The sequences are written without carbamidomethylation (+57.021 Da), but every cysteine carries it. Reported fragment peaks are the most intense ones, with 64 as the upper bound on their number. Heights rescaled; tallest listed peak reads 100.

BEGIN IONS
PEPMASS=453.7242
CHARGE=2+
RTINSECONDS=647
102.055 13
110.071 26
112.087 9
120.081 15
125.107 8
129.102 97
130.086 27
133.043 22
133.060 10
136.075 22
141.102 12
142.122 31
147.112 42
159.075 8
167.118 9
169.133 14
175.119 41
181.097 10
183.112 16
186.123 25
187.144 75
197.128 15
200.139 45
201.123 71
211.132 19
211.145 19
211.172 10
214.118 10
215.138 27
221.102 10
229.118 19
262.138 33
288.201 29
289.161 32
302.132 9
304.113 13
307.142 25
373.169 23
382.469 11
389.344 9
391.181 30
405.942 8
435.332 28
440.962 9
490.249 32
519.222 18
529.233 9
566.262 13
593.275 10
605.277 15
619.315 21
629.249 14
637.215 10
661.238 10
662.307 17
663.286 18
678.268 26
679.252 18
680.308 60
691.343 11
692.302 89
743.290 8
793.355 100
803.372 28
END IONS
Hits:
  ITSDVEDK (0.99)
Modifications: none | Elemental formula: C37H63N9O17 | Matched intensity: 41% | Bond coverage: 7 of 7 | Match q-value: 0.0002 | Protein: dihydrofolate reductase (LOC116293457, A0A6P8HK35)
Interpreted peaks: 793.355 -> y7 | 129.102 -> y1-H2O | 692.302 -> y6 | 187.144 -> a2 | 147.112 -> y1 | 262.138 -> y2 | 490.249 -> y4 | 391.181 -> y3 | 215.138 -> b2 | 130.086 -> y1-NH3 | 373.169 -> y3-H2O | 605.277 -> y5 | 197.128 -> b2-H2O | 304.113 -> int TSD | 102.055 -> Imm-E | 302.132 -> int SDV

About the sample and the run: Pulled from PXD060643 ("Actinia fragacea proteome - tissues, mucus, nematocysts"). Organism(s): Actinia fragacea. Sample details: material: nematocysts; extract: SDT buffer protein extract, trypsin digest. Proteolysis was carried out with trypsin. Which instrument? Q Exactive HF.